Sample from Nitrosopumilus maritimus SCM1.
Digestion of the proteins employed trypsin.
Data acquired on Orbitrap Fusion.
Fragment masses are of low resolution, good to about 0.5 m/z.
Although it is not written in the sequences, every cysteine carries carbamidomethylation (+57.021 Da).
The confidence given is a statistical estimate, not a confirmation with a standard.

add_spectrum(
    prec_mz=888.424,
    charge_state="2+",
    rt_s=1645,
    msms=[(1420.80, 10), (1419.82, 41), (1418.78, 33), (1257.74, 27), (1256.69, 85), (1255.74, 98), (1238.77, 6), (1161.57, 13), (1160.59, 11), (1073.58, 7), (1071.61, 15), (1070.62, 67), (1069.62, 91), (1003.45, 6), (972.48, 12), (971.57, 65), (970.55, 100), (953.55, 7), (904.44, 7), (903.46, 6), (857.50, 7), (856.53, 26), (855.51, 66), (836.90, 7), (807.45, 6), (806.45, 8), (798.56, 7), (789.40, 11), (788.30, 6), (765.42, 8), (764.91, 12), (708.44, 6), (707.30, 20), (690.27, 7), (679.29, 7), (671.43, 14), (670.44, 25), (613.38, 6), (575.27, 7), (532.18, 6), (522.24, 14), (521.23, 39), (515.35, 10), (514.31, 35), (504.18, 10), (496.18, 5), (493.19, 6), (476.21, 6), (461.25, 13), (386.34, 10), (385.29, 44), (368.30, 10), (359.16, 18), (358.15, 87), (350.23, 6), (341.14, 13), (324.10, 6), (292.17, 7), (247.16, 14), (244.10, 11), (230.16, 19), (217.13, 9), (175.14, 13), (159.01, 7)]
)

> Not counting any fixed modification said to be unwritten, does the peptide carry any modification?
No reportable modification.

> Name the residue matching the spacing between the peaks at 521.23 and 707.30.
The spacing comes out at 186.07. That corresponds to tryptophan (W), residue mass 186.08.

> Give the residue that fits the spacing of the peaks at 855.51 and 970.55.
Subtraction gives 115.04, which matches the residue mass of aspartate (D) (115.03).

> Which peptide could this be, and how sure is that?
NDQYWVDGQGVEPIR - 99%

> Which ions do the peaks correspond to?
- y9, 970.55
- y11, 1255.74
- y10, 1069.62
- b3, 358.15
- y11 isotope, 1256.69
- y10 isotope, 1070.62
- y8, 855.51
- y9 isotope, 971.57
- y3, 385.29
- b4, 521.23
- y4, 514.31
- y12, 1418.78
- y8 isotope, 856.53
- y6, 670.44
- b5, 707.30
- b2, 230.16
- b3 isotope, 359.16
- b4 isotope, 522.24
- y6 isotope, 671.43
- b3-NH3, 341.14
- y1, 175.14
- y13-H2O++, 764.91
- b6-NH3, 789.40
- b4-NH3, 504.18
- y3-NH3, 368.30
- y3 isotope, 386.34
- y4 isotope, 515.35
- b6, 806.45
- y9-NH3, 953.55
- Imm-W, 159.01
- b5-NH3, 690.27
- y7, 798.56
- a5, 679.29
- b7-NH3, 904.44
- y11-NH3, 1238.77
- b7-H2O, 903.46
- b5 isotope, 708.44
- a4, 493.19
- y5, 613.38
- b6-H2O, 788.30

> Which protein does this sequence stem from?
Secreted periplasmic Zn-dependent protease (Nmar_1638, A9A1L9), residues 357 to 371.

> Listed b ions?
b2, b3, b4, b5 and b6.